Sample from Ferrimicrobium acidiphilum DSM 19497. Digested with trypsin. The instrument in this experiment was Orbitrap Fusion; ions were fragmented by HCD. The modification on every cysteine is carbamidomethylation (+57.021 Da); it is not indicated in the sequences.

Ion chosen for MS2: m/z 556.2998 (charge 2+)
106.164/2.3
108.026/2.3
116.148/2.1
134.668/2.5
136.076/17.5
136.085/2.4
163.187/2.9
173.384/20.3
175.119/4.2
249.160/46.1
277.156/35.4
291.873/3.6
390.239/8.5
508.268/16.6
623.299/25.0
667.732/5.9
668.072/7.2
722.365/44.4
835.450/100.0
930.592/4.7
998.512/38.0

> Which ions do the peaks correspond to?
{"175.119": "y1", "508.268": "y3", "623.299": "y4", "722.365": "y5", "835.450": "y6", "998.512": "y7", "277.156": "b2", "390.239": "b3", "249.160": "a2", "136.076": "immonium Y"}

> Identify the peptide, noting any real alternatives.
{"IYLVN[Deamidated]WFR": "99%"}

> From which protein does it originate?
Phosphoenolpyruvate carboxykinase [GTP] (pckG, A0A0D8FW99), residues 478 to 485.